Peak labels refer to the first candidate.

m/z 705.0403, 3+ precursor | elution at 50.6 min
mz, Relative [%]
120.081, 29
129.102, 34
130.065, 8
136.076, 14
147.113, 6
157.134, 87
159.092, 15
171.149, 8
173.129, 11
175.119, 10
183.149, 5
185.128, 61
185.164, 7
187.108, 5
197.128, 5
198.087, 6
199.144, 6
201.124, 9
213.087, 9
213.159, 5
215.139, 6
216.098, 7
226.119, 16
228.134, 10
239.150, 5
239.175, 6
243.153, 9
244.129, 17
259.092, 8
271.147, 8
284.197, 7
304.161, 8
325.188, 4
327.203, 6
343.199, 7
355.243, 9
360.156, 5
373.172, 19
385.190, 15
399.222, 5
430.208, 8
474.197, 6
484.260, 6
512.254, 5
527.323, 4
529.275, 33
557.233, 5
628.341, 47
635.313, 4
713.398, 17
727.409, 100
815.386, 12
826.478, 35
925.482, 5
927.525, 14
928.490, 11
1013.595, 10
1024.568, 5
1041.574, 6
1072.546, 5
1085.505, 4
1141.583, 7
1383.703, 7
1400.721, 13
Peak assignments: imm(F) 120.081, a2 157.134, imm(W) 159.092, int(VV-CO) 171.149, int(TV-CO) 173.129, b2 185.128, int(LV-CO) 185.164, int(NT-H2O) 198.087, int(VV) 199.144, int(TV) 201.124, int(PD) 213.087, int(LV) 213.159, int(NT) 216.098, int(PQ) 226.119, int(DK) 244.129, y2-NH3 259.092, b3 284.197, int(VDK) 343.199, int(VVR) 355.243, int(PDF) 360.156, y3 373.172, b4 399.222, int(DKW) 430.208, int(PDFN) 474.197, b5 527.323, y4 529.275, y5 628.341, b11-H2O(2+) 635.313, b6 713.398, y6 727.409, y7 826.478, b8 925.482, y8 927.525, y9 1041.574, b9 1072.546, y12 1400.721
Putative peptide: ALVDKWPDFNTVVVRPQE - 0.99
Calculated monoisotopic mass: 2112.1004 Da
Mass error: -0.6 ppm
Explained intensity: 73%
Bonds covered: 13 of 17
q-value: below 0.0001
Source protein: Glycine N-acyltransferase (Glyat, Q91XE0)
Location: 45-62
Organism: Mus musculus
Neutral mass: 2112.099 Da
Termini: one end was not made by the enzyme
Order taken from the database: A1-L2, P7-D8, P16-E18

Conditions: The sample was prepared from Mus musculus. Kidney mitochondrial membranes (20 µg) digested with trypsin in 0.5% deoxycholate for 48 h; deoxycholate removed by ethyl acetate extraction; nano C18 reverse-phase LC, 84 min gradient; Q Exactive Plus, HCD top-10 DDA, label-free. The sample: material: kidney mitochondrial membranes; genotype: wild type; health: healthy; time: age 4-5 weeks. The sample was digested using trypsin. The peptide ions were fragmented by HCD.